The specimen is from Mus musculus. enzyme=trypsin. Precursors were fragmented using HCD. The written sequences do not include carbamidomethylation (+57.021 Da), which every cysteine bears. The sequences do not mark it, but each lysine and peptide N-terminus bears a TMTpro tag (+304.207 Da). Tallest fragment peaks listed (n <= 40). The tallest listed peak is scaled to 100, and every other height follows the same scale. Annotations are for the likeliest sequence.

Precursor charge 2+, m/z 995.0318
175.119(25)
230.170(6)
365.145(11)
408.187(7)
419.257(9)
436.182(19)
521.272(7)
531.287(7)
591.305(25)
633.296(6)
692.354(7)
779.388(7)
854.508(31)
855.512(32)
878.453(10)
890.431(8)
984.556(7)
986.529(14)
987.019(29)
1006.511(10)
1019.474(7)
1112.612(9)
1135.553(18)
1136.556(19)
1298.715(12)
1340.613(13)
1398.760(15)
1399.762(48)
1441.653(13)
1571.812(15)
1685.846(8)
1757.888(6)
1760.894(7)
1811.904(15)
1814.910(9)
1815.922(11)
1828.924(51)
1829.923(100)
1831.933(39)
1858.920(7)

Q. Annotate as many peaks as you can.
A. 175.119 y1 +R, 531.287 y4 +NLE, 854.508 y7 +PLL, 1398.760 y12, 419.257 b1 +N, 591.305 b3 +GD, 692.354 b4 +T, 779.388 b5 +S, 878.453 b6 +V, 1006.511 b7 +Q, 1135.553 b8 +E, 855.512 y7 iso1, 1136.556 b8 iso1

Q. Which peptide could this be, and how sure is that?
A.
1. NGDTSVQEPLLNLER | secure, 99%

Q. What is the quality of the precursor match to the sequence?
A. Calc. m/z 995.0322, error -0.4 ppm.